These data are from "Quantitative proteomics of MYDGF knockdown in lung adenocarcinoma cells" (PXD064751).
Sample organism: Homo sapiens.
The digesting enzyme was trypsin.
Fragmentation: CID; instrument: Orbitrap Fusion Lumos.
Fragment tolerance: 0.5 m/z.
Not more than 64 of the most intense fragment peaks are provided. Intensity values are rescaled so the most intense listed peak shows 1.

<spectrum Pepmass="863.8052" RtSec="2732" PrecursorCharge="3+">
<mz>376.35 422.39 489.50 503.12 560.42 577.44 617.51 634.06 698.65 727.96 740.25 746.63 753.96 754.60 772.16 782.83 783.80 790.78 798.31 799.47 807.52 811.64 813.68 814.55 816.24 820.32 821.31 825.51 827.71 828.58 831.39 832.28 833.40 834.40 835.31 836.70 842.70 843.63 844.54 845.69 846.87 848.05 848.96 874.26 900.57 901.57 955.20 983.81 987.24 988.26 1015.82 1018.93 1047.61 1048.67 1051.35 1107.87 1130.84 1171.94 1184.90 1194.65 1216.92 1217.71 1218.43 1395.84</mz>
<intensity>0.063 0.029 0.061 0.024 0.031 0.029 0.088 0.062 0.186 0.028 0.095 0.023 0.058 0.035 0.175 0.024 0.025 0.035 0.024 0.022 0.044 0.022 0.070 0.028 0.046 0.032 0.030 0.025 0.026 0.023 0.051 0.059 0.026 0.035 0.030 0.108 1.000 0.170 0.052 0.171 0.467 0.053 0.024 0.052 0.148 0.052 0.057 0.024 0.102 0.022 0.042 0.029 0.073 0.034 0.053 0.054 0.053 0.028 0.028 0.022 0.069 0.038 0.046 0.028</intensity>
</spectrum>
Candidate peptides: {"[+229.1629]-SREFIGSFLEM[+15.9949]FGPEGALK[+229.1629]": "almost certain"}
Mods: a TMT 6/10/11-plex tag on the N-terminus, oxidation on M11 and a TMT 6/10/11-plex tag on K19 | Elemental formula: C113[13C]8H187N25[15N]2O33S | Cleavages seen: 10 of 18 | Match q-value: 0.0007 | Taxon: Homo sapiens | Measured neutral mass: 2588.394 Da
Peak annotations: y1 376.35, y2 489.50, y3 560.42, y4 617.51, b9(2+) 634.06, b10(2+) 698.65, y5 746.63, b11(2+) 772.16, y6 843.63, b12(2+) 845.69, y7 900.57, b15(2+) 987.24, y8 1047.61, y8 13C 1048.67, y9 1194.65, b10 1395.84